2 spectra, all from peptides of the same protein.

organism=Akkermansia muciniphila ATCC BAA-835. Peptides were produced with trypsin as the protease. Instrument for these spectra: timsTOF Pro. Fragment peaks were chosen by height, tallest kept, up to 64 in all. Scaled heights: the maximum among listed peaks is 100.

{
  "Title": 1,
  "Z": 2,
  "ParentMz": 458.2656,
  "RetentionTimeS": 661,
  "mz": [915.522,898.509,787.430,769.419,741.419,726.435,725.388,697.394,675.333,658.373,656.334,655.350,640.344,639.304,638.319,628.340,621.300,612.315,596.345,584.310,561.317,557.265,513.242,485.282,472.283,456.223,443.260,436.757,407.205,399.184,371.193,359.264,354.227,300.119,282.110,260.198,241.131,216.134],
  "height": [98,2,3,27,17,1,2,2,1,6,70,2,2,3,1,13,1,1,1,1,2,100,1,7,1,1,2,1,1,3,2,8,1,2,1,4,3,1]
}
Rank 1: TRPSDVLK
Probability: 99%
Fragment ions: 557.265: b5, 915.522: parent, 656.334: b6, 769.419: b7, 741.419: a7, 628.340: a6, 359.264: y3, 658.373: y6, 260.198: y2, 241.131: b2-NH3, 399.184: int PSDV, 639.304: b6-NH3, 300.119: int PSD, 561.317: y5, 638.319: b6-H2O, 282.110: int PSD-H2O

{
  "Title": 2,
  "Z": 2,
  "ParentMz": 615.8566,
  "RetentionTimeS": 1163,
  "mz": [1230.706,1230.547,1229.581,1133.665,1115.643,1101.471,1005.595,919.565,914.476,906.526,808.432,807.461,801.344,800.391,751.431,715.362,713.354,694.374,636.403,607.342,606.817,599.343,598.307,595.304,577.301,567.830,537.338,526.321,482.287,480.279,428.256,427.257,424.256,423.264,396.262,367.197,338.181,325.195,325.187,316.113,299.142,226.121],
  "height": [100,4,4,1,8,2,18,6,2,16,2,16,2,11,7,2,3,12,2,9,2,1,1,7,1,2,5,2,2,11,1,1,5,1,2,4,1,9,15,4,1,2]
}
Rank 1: PQVVLVDIGYK
Probability: 99%
Fragment ions: 1230.706: parent, 1005.595: y9, 807.461: y7, 906.526: y8, 325.187: b3, 694.374: y6, 480.279: y4, 607.342: parent-NH3²⁺, 1115.643: y10-H2O, 751.431: b7, 595.304: y5, 424.256: b4, 537.338: b5, 367.197: y3, 396.262: a4, 636.403: b6, 226.121: b2, 1133.665: y10, 427.257: int VLVD, 577.301: y5-H2O

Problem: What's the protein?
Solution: 30S ribosomal protein S1 (Amuc_0247, B2UME1).

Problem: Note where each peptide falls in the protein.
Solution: PQVVLVDIGYK (32-42), TRPSDVLK (310-317).

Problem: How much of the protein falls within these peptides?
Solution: 3% of the sequence (19 out of 562 residues).